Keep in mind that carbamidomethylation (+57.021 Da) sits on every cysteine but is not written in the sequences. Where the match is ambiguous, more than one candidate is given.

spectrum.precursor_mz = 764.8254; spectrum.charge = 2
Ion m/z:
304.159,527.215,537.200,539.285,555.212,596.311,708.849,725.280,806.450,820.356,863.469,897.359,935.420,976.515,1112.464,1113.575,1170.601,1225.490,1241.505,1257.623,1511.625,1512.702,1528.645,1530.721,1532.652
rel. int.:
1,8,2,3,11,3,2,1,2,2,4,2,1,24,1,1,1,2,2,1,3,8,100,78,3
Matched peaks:
  1528.645 prec
  1225.490 b10
  820.356 y7
  1241.505 y10
  897.359 b7
  304.159 y2
  1112.464 y9
ID: MREEYGMQAEER
Conf.: 0.90
PTMs: none
Formula: C61H97N19O23S2
Precursor error: -5.5 ppm
Share of listed intensity explained: 41%
Bond coverage: 5 of 11
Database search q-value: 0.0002

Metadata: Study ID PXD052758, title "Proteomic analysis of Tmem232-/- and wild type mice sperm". Species: Mus musculus. The sample: material: sperm from caudal epididymis; time: 8 weeks old; multiplexed genotypes: Tmem232 knockout and wild type. Enzymatic digestion was performed using trypsin. The instrument in this experiment was timsTOF Pro. Multiply charged fragments may be listed at their singly charged m/z, since the data were charge-deconvoluted.